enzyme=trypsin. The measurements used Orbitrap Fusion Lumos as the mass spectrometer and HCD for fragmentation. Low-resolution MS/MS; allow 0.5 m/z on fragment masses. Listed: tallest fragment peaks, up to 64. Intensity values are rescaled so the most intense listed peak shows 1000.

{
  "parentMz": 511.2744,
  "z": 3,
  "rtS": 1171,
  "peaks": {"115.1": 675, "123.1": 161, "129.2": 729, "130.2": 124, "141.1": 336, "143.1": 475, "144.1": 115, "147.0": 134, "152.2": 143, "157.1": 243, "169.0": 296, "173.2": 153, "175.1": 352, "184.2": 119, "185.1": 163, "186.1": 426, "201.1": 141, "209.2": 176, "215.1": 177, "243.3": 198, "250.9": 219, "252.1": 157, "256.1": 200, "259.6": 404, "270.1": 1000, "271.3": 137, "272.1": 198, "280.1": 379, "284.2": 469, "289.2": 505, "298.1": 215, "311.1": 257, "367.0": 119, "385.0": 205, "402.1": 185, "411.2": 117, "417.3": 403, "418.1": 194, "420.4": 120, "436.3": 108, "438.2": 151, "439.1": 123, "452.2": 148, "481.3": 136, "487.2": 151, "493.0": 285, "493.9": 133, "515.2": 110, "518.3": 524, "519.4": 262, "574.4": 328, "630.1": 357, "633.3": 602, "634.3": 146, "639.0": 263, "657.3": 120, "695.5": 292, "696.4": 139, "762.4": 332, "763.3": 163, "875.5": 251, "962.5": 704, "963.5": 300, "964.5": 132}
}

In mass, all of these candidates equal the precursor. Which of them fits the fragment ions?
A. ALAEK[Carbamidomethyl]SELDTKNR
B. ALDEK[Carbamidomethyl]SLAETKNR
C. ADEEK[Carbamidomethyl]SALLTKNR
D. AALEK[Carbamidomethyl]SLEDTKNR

(D)
Matched b and y ions stand at 17 for A, 7 for B, 8 for C and 19 for D.

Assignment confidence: 0.85
Peaks accounted for:
115.1	a2
143.1	b2
157.1	y1-18
175.1	y1
209.2	y3^2
256.1	b3
259.6	y4^2
289.2	y2
417.3	y3
438.2	y7^2
518.3	y4
574.4	y9^2
633.3	y5
634.3	y5 iso1
639.0	y10^2
657.3	b6
695.5	y11^2
762.4	y6
763.3	y6 iso1
875.5	y7
962.5	y8
963.5	y8 iso1